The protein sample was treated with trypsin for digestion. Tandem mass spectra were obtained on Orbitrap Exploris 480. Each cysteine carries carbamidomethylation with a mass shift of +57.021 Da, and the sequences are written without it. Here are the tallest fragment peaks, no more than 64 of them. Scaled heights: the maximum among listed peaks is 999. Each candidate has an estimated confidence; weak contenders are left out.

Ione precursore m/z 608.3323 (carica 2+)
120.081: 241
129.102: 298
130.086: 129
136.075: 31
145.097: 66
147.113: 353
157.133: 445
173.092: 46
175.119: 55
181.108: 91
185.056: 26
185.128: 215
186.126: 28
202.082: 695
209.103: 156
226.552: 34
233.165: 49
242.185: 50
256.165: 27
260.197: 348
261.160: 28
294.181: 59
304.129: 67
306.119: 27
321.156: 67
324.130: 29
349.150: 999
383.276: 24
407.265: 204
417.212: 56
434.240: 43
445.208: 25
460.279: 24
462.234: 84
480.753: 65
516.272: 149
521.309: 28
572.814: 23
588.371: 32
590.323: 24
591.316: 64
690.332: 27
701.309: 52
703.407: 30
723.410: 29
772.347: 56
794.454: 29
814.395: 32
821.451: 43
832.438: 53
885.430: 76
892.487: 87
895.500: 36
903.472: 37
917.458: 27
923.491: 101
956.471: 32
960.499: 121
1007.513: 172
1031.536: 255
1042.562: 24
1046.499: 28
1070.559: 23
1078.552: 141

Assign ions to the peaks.
157.133,a2
147.113,y1
260.197,y2
129.102,y1-H2O
1031.536,y10
185.128,b2
516.272,y10++
130.086,y1-NH3
960.499,y9
885.430,b9
480.753,y9++
832.438,y7
242.185,y2-H2O
903.472,y8
956.471,b10
588.371,y5
256.165,b3
460.279,y4
572.814,y11++

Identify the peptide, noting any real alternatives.
AIAGAEDKEAIK
Estimated confidence: almost certain

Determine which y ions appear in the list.
y1, y2, y4, y5, y7, y8, y9, y10 and y11.